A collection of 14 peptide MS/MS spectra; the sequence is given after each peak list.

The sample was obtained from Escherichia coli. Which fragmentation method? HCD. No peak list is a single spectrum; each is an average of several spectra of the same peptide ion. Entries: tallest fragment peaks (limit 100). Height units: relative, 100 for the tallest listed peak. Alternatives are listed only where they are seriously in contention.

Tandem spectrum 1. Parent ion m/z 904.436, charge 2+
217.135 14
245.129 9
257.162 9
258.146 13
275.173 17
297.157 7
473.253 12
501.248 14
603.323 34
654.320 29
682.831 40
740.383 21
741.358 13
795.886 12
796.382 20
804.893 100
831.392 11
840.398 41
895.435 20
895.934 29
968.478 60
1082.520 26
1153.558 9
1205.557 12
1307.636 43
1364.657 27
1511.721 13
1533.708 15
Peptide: AGAPFGPGANPMHGRDQK
Confidence: 99%
Other possibilities: n/a
Bonds covered: 11 of 17
Taxon: Escherichia coli
Ions assigned:
275.173 → y2+ +QK
603.323 → y5+ +GRD
740.383 → y6+ +H
968.478 → y8+ +PM
1082.520 → y9+ +N
1153.558 → y10+ +A
1307.636 → y12+ +PG
654.320 → y12++
1364.657 → y13+ +G
682.831 → y13++
1511.721 → y14+ +F
804.893 → y15++ +P
297.157 → b4+
501.248 → b6+ +FG
840.398 → b10+
1205.557 → b13+ +PMH
1533.708 → b16+ +GRD
831.392 → b17++ +Q
257.162 → y2-H2O+
258.146 → y2-NH3+
795.886 → y15-H2O++
796.382 → y15-NH3++
473.253 → a6+
895.435 → precursor-H2O++
895.934 → precursor-NH3++
217.135 → int. PF-CO
245.129 → int. PF

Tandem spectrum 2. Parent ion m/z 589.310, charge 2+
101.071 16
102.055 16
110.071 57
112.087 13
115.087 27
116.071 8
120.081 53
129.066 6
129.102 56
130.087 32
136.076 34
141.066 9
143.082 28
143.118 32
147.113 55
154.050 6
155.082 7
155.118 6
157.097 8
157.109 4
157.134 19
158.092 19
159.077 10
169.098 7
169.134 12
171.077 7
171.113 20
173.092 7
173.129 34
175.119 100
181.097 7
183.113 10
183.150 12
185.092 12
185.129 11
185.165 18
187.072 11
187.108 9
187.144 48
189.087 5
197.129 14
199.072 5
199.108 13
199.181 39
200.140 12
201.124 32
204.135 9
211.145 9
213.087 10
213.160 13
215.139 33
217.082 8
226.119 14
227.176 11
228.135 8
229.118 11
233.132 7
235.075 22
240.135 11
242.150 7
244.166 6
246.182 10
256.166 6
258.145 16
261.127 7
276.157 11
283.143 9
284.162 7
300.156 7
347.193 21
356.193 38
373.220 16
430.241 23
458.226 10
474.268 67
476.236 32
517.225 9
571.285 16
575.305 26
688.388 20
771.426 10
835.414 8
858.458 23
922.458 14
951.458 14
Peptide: AALSM[Oxidation]IVEAEK
Confidence: 99%
Other possibilities: n/a
Bonds covered: 8 of 10
Taxon: Escherichia coli
Ions assigned:
147.113 → y1+ +K
276.157 → y2+ +E
347.193 → y3+ +A
476.236 → y4+ +E
575.305 → y5+ +V
688.388 → y6+ +I
922.458 → y8+ +SM[Oxidation]
143.082 → b2+ +AA
256.166 → b3+ +L
129.102 → y1-H2O+
130.087 → y1-NH3+
258.145 → y2-H2O+
458.226 → y4-H2O+
771.426 → y7-CH4SO+
858.458 → y8-CH4SO+
115.087 → a2+
102.055 → E immonium

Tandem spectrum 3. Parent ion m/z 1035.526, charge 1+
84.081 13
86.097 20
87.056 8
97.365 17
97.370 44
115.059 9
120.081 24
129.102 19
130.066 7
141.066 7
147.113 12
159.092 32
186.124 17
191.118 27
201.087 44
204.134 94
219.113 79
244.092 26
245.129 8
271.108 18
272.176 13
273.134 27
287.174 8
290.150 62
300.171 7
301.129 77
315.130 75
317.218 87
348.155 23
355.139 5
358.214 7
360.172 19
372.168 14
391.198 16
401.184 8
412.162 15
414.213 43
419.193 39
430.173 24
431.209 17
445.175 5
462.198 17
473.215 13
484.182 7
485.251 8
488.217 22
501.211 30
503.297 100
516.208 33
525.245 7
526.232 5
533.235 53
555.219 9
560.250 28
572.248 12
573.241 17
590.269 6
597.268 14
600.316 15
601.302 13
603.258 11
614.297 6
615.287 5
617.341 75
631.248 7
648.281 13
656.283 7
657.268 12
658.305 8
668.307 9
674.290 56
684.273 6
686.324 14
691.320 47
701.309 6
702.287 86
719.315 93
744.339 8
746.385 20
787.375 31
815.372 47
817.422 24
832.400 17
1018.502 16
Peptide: AFAENWLGK
Confidence: 99%
Other possibilities: n/a
Bonds covered: 7 of 8
Taxon: Escherichia coli
Ions assigned:
147.113 → y1+ +K
204.134 → y2+ +G
317.218 → y3+ +L
503.297 → y4+ +W
617.341 → y5+ +N
746.385 → y6+ +E
817.422 → y7+ +A
219.113 → b2+ +AF
290.150 → b3+ +A
419.193 → b4+ +E
533.235 → b5+ +N
719.315 → b6+ +W
832.400 → b7+ +L
129.102 → y1-H2O+
186.124 → y2-H2O+
600.316 → y5-NH3+
401.184 → b4-H2O+
516.208 → b5-NH3+
701.309 → b6-H2O+
702.287 → b6-NH3+
815.372 → b7-NH3+
191.118 → a2+
391.198 → a4+
691.320 → a6+
1018.502 → precursor-NH3+
201.087 → int. AE
244.092 → int. EN
272.176 → int. WL-CO
273.134 → int. NW-CO
300.171 → int. WL
301.129 → int. NW
315.130 → int. AEN
348.155 → int. FAE
412.162 → int. ENW-H2O
414.213 → int. NWL
430.173 → int. ENW
462.198 → int. FAEN
501.211 → int. AENW
84.081 → K-NH3 immonium
86.097 → L/I immonium
87.056 → N immonium
120.081 → F immonium
159.092 → W immonium

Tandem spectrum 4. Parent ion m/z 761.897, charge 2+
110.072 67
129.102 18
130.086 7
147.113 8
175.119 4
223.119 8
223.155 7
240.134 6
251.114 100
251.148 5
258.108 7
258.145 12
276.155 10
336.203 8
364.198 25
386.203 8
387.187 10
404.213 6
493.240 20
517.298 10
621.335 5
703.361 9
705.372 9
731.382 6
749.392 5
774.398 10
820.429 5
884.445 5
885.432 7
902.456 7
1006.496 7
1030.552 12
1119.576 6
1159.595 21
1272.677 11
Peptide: [Acetyl]-AHIEKQAGELQEK
Confidence: 99%
Other possibilities: n/a
Bonds covered: 11 of 12
Taxon: Escherichia coli
Ions assigned:
147.113 → y1+ +K
276.155 → y2+ +E
404.213 → y3+ +Q
517.298 → y4+ +L
703.361 → y6+ +GE
774.398 → y7+ +A
902.456 → y8+ +Q
1030.552 → y9+ +K
1159.595 → y10+ +E
1272.677 → y11+ +I
705.372 → y12++ +H
251.114 → b2+ +[Acetyl]-AH
364.198 → b3+ +I
493.240 → b4+ +E
621.335 → b5+ +K
749.392 → b6+ +Q
820.429 → b7+ +A
1006.496 → b9+ +GE
1119.576 → b10+ +L
129.102 → y1-H2O+
130.086 → y1-NH3+
258.145 → y2-H2O+
386.203 → y3-H2O+
387.187 → y3-NH3+
884.445 → y8-H2O+
885.432 → y8-NH3+
731.382 → b6-H2O+
223.119 → a2+
336.203 → a3+
223.155 → int. HI-CO
251.148 → int. HI
258.108 → int. QE
110.072 → H immonium

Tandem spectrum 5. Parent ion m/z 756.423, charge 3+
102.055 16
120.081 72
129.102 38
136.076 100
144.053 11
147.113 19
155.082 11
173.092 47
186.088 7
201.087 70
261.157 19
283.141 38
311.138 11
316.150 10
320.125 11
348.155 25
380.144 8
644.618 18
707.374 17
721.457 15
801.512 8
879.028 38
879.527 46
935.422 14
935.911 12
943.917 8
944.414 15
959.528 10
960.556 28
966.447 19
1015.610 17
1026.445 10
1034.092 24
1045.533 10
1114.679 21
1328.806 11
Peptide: AEFYSEVLTIVVDGKEIKVK
Confidence: 90%
Other possibilities: n/a
Bonds covered: 9 of 19
Taxon: Escherichia coli
Ions assigned:
147.113 → y1+ +K
801.512 → y7+
1015.610 → y9+ +VD
1114.679 → y10+ +V
1328.806 → y12+ +TI
721.457 → y13++ +L
879.028 → y16++ +SEV
960.556 → y17++ +Y
1034.092 → y18++ +F
201.087 → b2+ +AE
348.155 → b3+ +F
129.102 → y1-H2O+
173.092 → a2+
283.141 → int. FY-CO
311.138 → int. FY
316.150 → int. SEV
380.144 → int. YSE
102.055 → E immonium
120.081 → F immonium
136.076 → Y immonium
879.527 → y16++ 13C

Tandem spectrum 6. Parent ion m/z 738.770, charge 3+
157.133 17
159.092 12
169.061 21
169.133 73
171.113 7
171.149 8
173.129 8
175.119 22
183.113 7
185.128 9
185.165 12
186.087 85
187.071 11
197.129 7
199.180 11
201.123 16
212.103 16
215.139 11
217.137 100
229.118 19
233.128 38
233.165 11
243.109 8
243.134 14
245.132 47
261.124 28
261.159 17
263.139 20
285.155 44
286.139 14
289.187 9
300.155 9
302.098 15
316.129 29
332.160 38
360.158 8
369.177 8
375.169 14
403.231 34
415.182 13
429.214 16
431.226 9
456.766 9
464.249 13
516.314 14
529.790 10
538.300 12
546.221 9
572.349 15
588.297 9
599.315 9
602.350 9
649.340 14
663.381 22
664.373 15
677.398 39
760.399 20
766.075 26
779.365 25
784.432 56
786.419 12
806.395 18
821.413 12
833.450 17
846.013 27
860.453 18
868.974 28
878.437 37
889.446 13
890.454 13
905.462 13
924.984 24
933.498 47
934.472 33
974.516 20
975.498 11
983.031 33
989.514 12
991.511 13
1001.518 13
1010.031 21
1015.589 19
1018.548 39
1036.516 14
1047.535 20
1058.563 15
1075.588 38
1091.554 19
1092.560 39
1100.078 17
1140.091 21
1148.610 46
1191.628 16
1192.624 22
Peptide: ALPNQPIKLDVIKPDGQVLR
Confidence: 90%
Other possibilities: n/a
Bonds covered: 6 of 19
Taxon: Escherichia coli
Ions assigned:
175.119 → y1+ +R
572.349 → y5+
784.432 → y7+ +PD
456.766 → y8++ +K
846.013 → y15++
1015.589 → y18++ +PNQ
677.398 → y18+++
185.128 → b2+ +AL
157.133 → a2+

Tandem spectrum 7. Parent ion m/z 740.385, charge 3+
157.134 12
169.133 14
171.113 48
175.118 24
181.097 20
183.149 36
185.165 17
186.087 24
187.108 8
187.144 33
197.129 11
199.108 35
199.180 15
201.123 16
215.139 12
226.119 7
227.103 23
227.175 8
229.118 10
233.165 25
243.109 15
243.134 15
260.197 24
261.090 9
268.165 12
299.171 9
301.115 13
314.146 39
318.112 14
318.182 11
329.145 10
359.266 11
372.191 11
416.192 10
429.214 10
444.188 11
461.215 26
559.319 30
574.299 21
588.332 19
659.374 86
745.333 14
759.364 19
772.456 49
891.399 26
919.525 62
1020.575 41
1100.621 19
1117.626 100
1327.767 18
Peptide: AN[Deamidated]QFLGMEPLPTFIANDVIK
Confidence: 90%
Other possibilities: n/a
Bonds covered: 9 of 19
Taxon: Escherichia coli
Ions assigned:
260.197 → y2+ +IK
359.266 → y3+ +V
588.332 → y5+ +ND
659.374 → y6+ +A
772.456 → y7+ +I
919.525 → y8+ +F
1020.575 → y9+ +T
1117.626 → y10+ +P
559.319 → y10++
1327.767 → y12+ +PL
444.188 → b4-H2O+
745.333 → b7-H2O+
171.113 → int. LG
181.097 → int. PT-H2O
186.087 → int. AN
199.108 → int. PT
227.103 → int. EP
261.090 → int. ME
299.171 → int. IAN
301.115 → int. AND
318.112 → int. GME
318.182 → int. FLG
329.145 → int. NDV

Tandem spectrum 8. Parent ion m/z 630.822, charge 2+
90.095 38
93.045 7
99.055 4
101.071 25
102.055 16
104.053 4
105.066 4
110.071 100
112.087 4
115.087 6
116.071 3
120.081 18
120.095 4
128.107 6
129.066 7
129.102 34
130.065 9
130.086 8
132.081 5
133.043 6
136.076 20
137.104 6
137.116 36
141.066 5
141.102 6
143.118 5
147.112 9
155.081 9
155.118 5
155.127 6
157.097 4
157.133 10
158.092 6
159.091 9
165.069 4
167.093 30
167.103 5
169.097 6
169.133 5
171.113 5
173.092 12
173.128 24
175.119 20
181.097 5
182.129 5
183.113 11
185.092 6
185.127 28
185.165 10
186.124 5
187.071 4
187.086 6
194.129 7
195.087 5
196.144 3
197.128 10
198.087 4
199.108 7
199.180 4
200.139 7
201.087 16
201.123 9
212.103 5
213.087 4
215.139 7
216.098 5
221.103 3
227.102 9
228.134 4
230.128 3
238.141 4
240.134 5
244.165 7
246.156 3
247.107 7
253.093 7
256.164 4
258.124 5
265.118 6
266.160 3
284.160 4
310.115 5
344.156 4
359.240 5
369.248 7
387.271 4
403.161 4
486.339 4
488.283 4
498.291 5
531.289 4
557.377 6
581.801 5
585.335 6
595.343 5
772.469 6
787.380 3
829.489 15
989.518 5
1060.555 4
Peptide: AEAC[Carbamidomethyl]GSQAVIVR
Confidence: 90%
Other possibilities: n/a
Bonds covered: 8 of 11
Taxon: Escherichia coli
Ions assigned:
175.119 → y1+ +R
387.271 → y3+ +IV
486.339 → y4+ +V
557.377 → y5+ +A
772.469 → y7+ +SQ
829.489 → y8+ +G
989.518 → y9+ +C[Carbamidomethyl]
1060.555 → y10+ +A
201.087 → b2+ +AE
158.092 → y1-NH3+
173.092 → a2+
101.071 → Q immonium
102.055 → E immonium
112.087 → R-NH3 immonium
133.043 → C(cam) immonium

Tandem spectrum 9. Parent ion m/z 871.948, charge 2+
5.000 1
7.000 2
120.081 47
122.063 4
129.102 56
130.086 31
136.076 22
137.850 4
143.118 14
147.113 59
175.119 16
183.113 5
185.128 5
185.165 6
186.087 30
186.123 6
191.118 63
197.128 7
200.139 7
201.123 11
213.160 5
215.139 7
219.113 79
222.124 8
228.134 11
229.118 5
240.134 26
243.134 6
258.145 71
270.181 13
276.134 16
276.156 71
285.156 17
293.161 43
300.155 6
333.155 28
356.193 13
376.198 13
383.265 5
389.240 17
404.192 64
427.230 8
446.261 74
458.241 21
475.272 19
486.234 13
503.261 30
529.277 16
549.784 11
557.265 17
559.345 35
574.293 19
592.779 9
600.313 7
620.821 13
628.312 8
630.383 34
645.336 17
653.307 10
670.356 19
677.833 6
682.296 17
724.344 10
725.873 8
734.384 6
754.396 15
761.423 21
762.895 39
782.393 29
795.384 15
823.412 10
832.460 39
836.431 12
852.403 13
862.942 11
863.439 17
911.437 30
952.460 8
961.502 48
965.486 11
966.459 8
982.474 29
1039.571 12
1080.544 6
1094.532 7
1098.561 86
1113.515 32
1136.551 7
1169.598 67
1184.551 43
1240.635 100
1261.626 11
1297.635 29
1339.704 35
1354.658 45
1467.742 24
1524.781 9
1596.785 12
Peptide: AFGQVAAHEAMALGIEK
Confidence: 99%
Other possibilities: n/a
Bonds covered: 16 of 16
Taxon: Escherichia coli
Ions assigned:
147.113 → y1+ +K
276.156 → y2+ +E
389.240 → y3+ +I
446.261 → y4+ +G
559.345 → y5+ +L
630.383 → y6+ +A
761.423 → y7+ +M
832.460 → y8+ +A
961.502 → y9+ +E
1098.561 → y10+ +H
549.784 → y10++
1169.598 → y11+ +A
1240.635 → y12+ +A
620.821 → y12++
1339.704 → y13+ +V
670.356 → y13++
1524.781 → y15+ +GQ
762.895 → y15++
836.431 → y16++ +F
219.113 → b2+ +AF
276.134 → b3+ +G
404.192 → b4+ +Q
503.261 → b5+ +V
574.293 → b6+ +A
645.336 → b7+ +A
782.393 → b8+ +H
911.437 → b9+ +E
982.474 → b10+ +A
1113.515 → b11+ +M
557.265 → b11++
1184.551 → b12+ +A
592.779 → b12++
1297.635 → b13+ +L
1354.658 → b14+ +G
677.833 → b14++
1467.742 → b15+ +I
1596.785 → b16+ +E
129.102 → y1-H2O+
130.086 → y1-NH3+
258.145 → y2-H2O+
1080.544 → y10-H2O+
486.234 → b5-NH3+
628.312 → b7-NH3+
191.118 → a2+
376.198 → a4+
475.272 → a5+
754.396 → a8+
862.942 → precursor-H2O++
863.439 → precursor-NH3++
185.128 → int. AL
186.087 → int. GQ
200.139 → int. QV-CO
215.139 → int. IE-CO
228.134 → int. QV
243.134 → int. IE
285.156 → int. GQV
300.155 → int. GIE
333.155 → int. FGQ
356.193 → int. GQVA
120.081 → F immonium

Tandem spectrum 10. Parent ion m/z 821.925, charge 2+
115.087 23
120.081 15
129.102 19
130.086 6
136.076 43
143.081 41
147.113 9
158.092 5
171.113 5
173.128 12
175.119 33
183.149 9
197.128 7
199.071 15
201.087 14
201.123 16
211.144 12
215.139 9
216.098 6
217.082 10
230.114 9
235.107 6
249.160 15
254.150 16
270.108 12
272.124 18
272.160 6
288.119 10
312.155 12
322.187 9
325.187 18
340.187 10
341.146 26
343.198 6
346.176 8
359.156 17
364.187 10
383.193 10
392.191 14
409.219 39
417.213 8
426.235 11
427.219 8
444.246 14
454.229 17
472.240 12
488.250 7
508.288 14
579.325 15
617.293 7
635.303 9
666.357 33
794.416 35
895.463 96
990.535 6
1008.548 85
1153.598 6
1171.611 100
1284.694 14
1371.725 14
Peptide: AAESLYLTQSAVSFR
Confidence: 99%
Other possibilities: n/a
Bonds covered: 13 of 14
Taxon: Escherichia coli
Ions assigned:
175.119 → y1+ +R
322.187 → y2+ +F
409.219 → y3+ +S
508.288 → y4+ +V
579.325 → y5+ +A
666.357 → y6+ +S
794.416 → y7+ +Q
895.463 → y8+ +T
1008.548 → y9+ +L
1171.611 → y10+ +Y
1284.694 → y11+ +L
1371.725 → y12+ +S
143.081 → b2+ +AA
272.124 → b3+ +E
359.156 → b4+ +S
472.240 → b5+ +L
635.303 → b6+ +Y
158.092 → y1-NH3+
392.191 → y3-NH3+
990.535 → y9-H2O+
1153.598 → y10-H2O+
341.146 → b4-H2O+
454.229 → b5-H2O+
617.293 → b6-H2O+
115.087 → a2+
444.246 → a5+
171.113 → int. AV
173.128 → int. SL-CO
197.128 → int. LT-H2O
199.071 → int. ES-H2O
201.087 → int. AE
201.123 → int. SL
215.139 → int. LT
216.098 → int. QS
217.082 → int. ES
230.114 → int. TQ
235.107 → int. SF
270.108 → int. AES-H2O
288.119 → int. AES
325.187 → int. LTQ-H2O
343.198 → int. LTQ
346.176 → int. SLY-H2O
364.187 → int. SLY
120.081 → F immonium
136.076 → Y immonium

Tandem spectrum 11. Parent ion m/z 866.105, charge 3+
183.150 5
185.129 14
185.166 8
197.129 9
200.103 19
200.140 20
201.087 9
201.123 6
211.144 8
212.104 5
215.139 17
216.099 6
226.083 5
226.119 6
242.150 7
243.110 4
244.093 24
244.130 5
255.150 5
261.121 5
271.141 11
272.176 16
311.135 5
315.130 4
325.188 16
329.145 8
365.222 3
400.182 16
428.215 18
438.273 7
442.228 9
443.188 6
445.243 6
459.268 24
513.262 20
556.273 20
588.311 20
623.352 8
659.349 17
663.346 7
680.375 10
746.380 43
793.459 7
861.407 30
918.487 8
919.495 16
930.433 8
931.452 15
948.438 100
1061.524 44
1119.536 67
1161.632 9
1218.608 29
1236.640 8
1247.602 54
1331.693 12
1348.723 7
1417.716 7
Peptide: AINEQPLN[Deamidated]LGQGIWLSDSAEGNLR
Confidence: 98%
Other possibilities: n/a
Bonds covered: 12 of 23
Taxon: Escherichia coli
Ions assigned:
459.268 → y4+
588.311 → y5+ +E
659.349 → y6+ +A
746.380 → y7+ +S
861.407 → y8+ +D
948.438 → y9+ +S
1061.524 → y10+ +L
1247.602 → y11+ +W
1417.716 → y13+ +GI
185.129 → b2+ +AI
428.215 → b4+ +NE
556.273 → b5+ +Q
930.433 → y9-H2O+
1218.608 → b12-H2O+
1331.693 → b13-H2O+
183.150 → int. PL-CO
201.087 → int. AE
201.123 → int. LS
211.144 → int. PL
216.099 → int. NE-CO
226.083 → int. NE-H2O
226.119 → int. QP
243.110 → int. GQG
244.093 → int. NE

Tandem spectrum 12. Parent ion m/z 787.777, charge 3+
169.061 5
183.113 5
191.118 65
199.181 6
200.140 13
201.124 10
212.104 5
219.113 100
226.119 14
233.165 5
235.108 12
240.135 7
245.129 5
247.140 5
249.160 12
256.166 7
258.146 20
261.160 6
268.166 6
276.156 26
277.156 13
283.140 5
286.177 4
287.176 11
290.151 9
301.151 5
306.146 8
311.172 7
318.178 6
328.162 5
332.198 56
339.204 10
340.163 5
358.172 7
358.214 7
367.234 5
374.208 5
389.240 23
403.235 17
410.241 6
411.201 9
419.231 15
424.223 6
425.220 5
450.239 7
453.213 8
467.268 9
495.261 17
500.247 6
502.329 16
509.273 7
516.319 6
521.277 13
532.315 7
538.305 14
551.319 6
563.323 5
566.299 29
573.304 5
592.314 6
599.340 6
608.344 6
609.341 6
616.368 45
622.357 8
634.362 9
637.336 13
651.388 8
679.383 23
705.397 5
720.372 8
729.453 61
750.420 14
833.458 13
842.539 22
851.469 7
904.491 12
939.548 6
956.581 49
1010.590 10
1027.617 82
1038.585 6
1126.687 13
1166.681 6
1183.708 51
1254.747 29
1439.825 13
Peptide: AFLYALATAGQAGVANLLNLIEK
Confidence: 99%
Other possibilities: n/a
Bonds covered: 19 of 22
Taxon: Escherichia coli
Ions assigned:
276.156 → y2+ +EK
389.240 → y3+ +I
502.329 → y4+ +L
616.368 → y5+ +N
729.453 → y6+ +L
842.539 → y7+ +L
956.581 → y8+ +N
1027.617 → y9+ +A
1126.687 → y10+ +V
1183.708 → y11+ +G
1254.747 → y12+ +A
1439.825 → y14+ +GQ
219.113 → b2+ +AF
332.198 → b3+ +L
495.261 → b4+ +Y
566.299 → b5+ +A
679.383 → b6+ +L
750.420 → b7+ +A
851.469 → b8+ +T
258.146 → y2-H2O+
599.340 → y5-NH3+
939.548 → y8-NH3+
1010.590 → y9-NH3+
1166.681 → y11-NH3+
833.458 → b8-H2O+
904.491 → b9-H2O+
191.118 → a2+
467.268 → a4+
538.305 → a5+
651.388 → a6+
233.165 → int. FL-CO
235.108 → int. YA
249.160 → int. LY-CO
256.166 → int. ALA
261.160 → int. FL
268.166 → int. LAT-H2O
277.156 → int. LY
286.177 → int. LAT
301.151 → int. ATAG
328.162 → int. AGQA
358.172 → int. TAGQ
419.231 → int. YALA
424.223 → int. FLY

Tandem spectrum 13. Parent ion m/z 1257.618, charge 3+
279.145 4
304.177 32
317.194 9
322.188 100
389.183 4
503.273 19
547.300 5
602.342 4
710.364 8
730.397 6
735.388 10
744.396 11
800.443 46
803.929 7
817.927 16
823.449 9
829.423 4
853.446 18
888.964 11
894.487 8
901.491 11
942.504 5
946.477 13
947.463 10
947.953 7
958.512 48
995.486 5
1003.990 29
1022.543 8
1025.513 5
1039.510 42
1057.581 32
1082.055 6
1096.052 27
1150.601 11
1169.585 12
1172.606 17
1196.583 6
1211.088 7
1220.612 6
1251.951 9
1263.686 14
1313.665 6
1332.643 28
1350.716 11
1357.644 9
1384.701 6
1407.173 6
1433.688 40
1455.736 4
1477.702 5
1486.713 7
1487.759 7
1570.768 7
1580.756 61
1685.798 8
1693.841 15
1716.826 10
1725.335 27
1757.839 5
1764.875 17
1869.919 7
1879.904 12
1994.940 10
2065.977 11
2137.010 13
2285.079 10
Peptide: AIHPQYLAQQISHFAADDAIFTC[Carbamidomethyl]DVGTPTVWAAR
Confidence: 99%
Other possibilities: n/a
Bonds covered: 27 of 33
Taxon: Escherichia coli
Ions assigned:
317.194 → y3+ +AAR
503.273 → y4+ +W
602.342 → y5+ +V
800.443 → y7+ +PT
901.491 → y8+ +T
958.512 → y9+ +G
1057.581 → y10+ +V
1172.606 → y11+ +D
1332.643 → y12+ +C[Carbamidomethyl]
1433.688 → y13+ +T
1580.756 → y14+ +F
1693.841 → y15+ +I
1764.875 → y16+ +A
1879.904 → y17+ +D
1994.940 → y18+ +D
2065.977 → y19+ +A
2137.010 → y20+ +A
1725.335 → y31++
322.188 → b3+ +AIH
547.300 → b5+ +PQ
710.364 → b6+ +Y
823.449 → b7+ +L
894.487 → b8+ +A
1022.543 → b9+ +Q
1150.601 → b10+ +Q
1263.686 → b11+ +I
1350.716 → b12+ +S
744.396 → b13++ +H
817.927 → b14++ +F
853.446 → b15++ +A
888.964 → b16++ +A
946.477 → b17++ +D
1003.990 → b18++ +D
1039.510 → b19++ +A
1096.052 → b20++ +I
1169.585 → b21++ +F
1357.644 → b24++ +TC[Carbamidomethyl]D
1407.173 → b25++ +V
1716.826 → y31-NH3++
304.177 → b3-H2O+
735.388 → b13-H2O++
995.486 → b18-NH3++
1477.702 → b27-NH3++
1251.951 → precursor-NH3+++
389.183 → int. PQY

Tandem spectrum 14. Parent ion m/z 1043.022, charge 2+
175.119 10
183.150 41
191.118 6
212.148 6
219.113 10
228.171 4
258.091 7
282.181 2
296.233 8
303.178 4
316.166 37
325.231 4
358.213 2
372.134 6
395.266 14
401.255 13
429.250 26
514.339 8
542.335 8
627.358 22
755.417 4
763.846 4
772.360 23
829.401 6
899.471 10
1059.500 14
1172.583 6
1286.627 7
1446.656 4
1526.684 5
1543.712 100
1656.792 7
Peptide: AFPIIPC[Carbamidomethyl]NLC[Carbamidomethyl]GSQPNLQR
Confidence: 99%
Other possibilities: n/a
Bonds covered: 13 of 17
Taxon: Escherichia coli
Ions assigned:
175.119 → y1+ +R
303.178 → y2+ +Q
627.358 → y5+ +PNL
755.417 → y6+ +Q
899.471 → y8+ +GS
1059.500 → y9+ +C[Carbamidomethyl]
1172.583 → y10+ +L
1286.627 → y11+ +N
1446.656 → y12+ +C[Carbamidomethyl]
1543.712 → y13+ +P
772.360 → y13++
1656.792 → y14+ +I
219.113 → b2+ +AF
316.166 → b3+ +P
429.250 → b4+ +I
542.335 → b5+ +I
1526.684 → y13-NH3+
763.846 → y13-NH3++
191.118 → a2+
401.255 → a4+
514.339 → a5+
258.091 → int. PC[Carbamidomethyl]
358.213 → int. FPI
372.134 → int. PC[Carbamidomethyl]N